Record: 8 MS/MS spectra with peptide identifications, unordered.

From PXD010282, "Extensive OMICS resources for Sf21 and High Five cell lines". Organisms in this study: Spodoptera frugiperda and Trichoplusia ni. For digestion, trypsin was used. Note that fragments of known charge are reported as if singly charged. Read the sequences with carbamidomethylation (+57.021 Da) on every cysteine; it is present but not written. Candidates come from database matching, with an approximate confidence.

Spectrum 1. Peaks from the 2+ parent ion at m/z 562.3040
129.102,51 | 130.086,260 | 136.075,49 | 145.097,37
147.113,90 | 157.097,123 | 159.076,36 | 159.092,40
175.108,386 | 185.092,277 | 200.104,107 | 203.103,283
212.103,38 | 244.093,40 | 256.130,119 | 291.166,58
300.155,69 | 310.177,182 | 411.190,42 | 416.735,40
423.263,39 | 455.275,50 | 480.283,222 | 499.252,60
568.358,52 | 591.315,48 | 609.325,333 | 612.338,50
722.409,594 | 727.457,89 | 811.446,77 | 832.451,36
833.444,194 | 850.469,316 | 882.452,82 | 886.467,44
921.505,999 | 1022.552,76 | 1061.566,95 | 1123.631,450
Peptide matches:
* TTAQIEGLYK (99%)
Modified residues: none | Calculated monoisotopic mass: 1122.5921 Da | Share of listed intensity explained: 77% | Protein: Leucine-rich PPR motif-containing protein, mitochondrial (LOC113497831, A0A7E5VYJ3)
Peak labels: y1-18 = 129.102; y1-17 = 130.086; immonium Y = 136.075; y1 = 147.113; a2 = 175.108; b2-18 = 185.092; internal AQ = 200.104; b2 = 203.103; b3-18 = 256.130; internal IEG = 300.155; y2 = 310.177; y7-18^2 = 416.735; y3 = 423.263; y4 = 480.283; y5-18 = 591.315; y5 = 609.325; y6 = 722.409; y7-18 = 832.451; y7-17 = 833.444; y7 = 850.469; y8 = 921.505; y9 = 1022.552

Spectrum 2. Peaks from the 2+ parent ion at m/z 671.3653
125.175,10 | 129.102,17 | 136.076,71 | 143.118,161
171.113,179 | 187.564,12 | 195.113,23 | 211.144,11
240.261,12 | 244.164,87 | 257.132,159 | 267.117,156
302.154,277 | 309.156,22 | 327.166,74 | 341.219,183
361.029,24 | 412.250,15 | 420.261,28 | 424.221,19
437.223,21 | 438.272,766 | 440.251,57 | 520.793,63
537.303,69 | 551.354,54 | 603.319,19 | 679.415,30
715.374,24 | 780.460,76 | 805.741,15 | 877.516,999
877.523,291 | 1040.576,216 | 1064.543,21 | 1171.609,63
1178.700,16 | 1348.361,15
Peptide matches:
* GIMYPTQLPPPK (99%)
Modified residues: none | Calculated monoisotopic mass: 1340.7162 Da | Share of listed intensity explained: 81% | Protein: Ribonuclease Oy (LOC113497283, A0A7E5VW61)
Peak labels: y1-18 = 129.102; immonium Y = 136.076; a2 = 143.118; b2 = 171.113; internal PP = 195.113; internal LP = 211.144; y2 = 244.164; b3 = 302.154; internal PTQ-18 = 309.156; internal PTQ = 327.166; y3 = 341.219; y4-18 = 420.261; y4 = 438.272; internal PTQL = 440.251; y9^2 = 520.793; internal PTQLP = 537.303; y5 = 551.354; y6 = 679.415; y7 = 780.460; y8 = 877.516; y9 = 1040.576; y10 = 1171.609

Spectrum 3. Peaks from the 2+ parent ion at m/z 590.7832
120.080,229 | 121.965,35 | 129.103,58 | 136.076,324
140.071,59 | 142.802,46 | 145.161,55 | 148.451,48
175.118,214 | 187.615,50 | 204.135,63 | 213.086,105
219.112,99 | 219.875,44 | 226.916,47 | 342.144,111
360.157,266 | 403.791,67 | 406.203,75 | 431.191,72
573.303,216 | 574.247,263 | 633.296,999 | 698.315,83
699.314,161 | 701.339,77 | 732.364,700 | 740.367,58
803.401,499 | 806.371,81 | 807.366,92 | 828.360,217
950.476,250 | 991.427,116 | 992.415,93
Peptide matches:
* ETFAVSNQER (99%)
Modified residues: none | Calculated monoisotopic mass: 1179.5520 Da | Share of listed intensity explained: 57% | Protein: Centromere-associated protein E-like isoform X1 (LOC113505257, A0A7E5WSC0)
Peak labels: immonium F = 120.080; y1 = 175.118; b2-18 = 213.086; internal FA = 219.112; b3-18 = 360.157; b4-18 = 431.191; y5 = 633.296; y6 = 732.364; y7 = 803.401; y8 = 950.476

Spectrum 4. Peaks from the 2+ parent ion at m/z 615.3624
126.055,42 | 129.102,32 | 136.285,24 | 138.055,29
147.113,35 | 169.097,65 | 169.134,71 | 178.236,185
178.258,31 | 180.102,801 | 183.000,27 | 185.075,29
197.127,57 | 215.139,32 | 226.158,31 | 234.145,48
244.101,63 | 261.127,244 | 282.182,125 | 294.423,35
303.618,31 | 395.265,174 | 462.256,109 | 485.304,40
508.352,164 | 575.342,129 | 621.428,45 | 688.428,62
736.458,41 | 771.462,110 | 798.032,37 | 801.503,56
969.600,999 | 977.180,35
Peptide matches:
* IM[Oxidation]PAILLIDSK (99%)
Modified residues: oxidation on M2 | Calculated monoisotopic mass: 1228.7101 Da | Share of listed intensity explained: 58% | Protein: Anaphase-promoting complex subunit 1 (LOC113503926, A0A7E5WM81)
Peak labels: y1-18 = 129.102; y1 = 147.113; internal PA = 169.097; b2-64 = 197.127; y2 = 234.145; b2 = 261.127; internal PAI = 282.182; internal PAIL = 395.265; y4 = 462.256; y9^2 = 485.304; internal PAILL = 508.352; y5 = 575.342; y6 = 688.428; y7 = 801.503; y9 = 969.600

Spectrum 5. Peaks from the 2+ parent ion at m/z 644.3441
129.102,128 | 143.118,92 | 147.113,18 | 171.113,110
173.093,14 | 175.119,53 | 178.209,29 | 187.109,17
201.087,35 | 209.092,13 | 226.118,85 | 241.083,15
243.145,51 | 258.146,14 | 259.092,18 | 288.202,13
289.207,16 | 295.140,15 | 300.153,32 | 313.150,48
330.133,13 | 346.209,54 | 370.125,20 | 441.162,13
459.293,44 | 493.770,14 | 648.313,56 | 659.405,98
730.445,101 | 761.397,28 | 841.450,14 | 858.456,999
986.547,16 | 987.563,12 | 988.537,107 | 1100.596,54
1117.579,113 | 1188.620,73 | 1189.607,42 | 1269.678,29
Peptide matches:
* VAEEEASLLAQK (99%)
Modified residues: none | Calculated monoisotopic mass: 1286.6718 Da | Share of listed intensity explained: 36%
Peak labels: y1-18 = 129.102; a2 = 143.118; y1 = 147.113; b2 = 171.113; y2-17 = 258.146; b3 = 300.153; y3 = 346.209; y4 = 459.293; y6 = 659.405; y7 = 730.445; y9 = 988.537; y10 = 1117.579; y11 = 1188.620

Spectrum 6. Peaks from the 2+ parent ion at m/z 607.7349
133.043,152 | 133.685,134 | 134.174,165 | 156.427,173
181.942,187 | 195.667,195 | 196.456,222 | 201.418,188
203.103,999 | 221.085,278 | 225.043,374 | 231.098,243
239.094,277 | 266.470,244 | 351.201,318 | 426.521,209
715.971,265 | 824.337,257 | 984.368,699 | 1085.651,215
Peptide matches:
* TECENDDFGK (90%)
Modified residues: only the fixed ones | Calculated monoisotopic mass: 1213.4557 Da | Share of listed intensity explained: 46% | Protein: Atlastin-like isoform X1 (LOC113501762, A0A7E5WDP5)
Peak labels: immonium C(cam) = 133.043; a2 = 203.103; b2 = 231.098; y3 = 351.201; y7 = 824.337; y8 = 984.368

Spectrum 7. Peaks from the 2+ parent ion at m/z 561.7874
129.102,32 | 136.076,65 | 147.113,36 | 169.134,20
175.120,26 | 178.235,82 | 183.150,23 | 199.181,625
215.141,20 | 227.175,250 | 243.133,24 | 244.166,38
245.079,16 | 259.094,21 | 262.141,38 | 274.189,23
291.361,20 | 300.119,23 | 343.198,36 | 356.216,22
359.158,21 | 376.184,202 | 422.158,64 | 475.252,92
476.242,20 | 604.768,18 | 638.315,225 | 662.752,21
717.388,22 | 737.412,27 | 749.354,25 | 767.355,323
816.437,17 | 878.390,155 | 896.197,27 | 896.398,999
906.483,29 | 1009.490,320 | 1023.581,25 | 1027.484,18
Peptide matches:
* LLEEYVNDK (99%)
Modified residues: none | Calculated monoisotopic mass: 1121.5605 Da | Share of listed intensity explained: 87% | Protein: rRNA biogenesis protein RRP5 (LOC113504910, A0A7E5WR43)
Peak labels: y1-18 = 129.102; immonium Y = 136.076; y1 = 147.113; a2 = 199.181; internal LE-28 = 215.141; b2 = 227.175; internal LE = 243.133; internal EE = 259.094; y2 = 262.141; b3 = 356.216; y3-17 = 359.158; y3 = 376.184; internal EEY = 422.158; y4 = 475.252; y5 = 638.315; y6-18 = 749.354; y6 = 767.355; y7-18 = 878.390; y7 = 896.398; y8 = 1009.490

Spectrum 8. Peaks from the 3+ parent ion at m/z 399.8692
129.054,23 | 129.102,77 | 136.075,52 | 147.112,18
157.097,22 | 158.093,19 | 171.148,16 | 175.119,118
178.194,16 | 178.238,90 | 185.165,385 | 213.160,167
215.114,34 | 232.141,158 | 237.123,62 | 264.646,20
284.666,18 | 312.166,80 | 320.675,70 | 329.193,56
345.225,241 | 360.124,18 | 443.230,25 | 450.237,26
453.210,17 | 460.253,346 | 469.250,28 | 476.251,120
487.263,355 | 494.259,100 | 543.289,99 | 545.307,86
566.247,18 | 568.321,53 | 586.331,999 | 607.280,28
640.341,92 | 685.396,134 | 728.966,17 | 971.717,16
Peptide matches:
* KTYTPM[Oxidation]DIGR (99%)
Modified residues: oxidation on M6 | Calculated monoisotopic mass: 1196.5860 Da | Share of listed intensity explained: 33%
Peak labels: immonium Y = 136.075; y1-17 = 158.093; y1 = 175.119; y2-17 = 215.114; y2 = 232.141; y3 = 345.225; internal PM[Oxidation]D = 360.124; y4-17 = 443.230; y4 = 460.253; b4-18 = 476.251; b4 = 494.259; y5-64 = 543.289; y6-64 = 640.341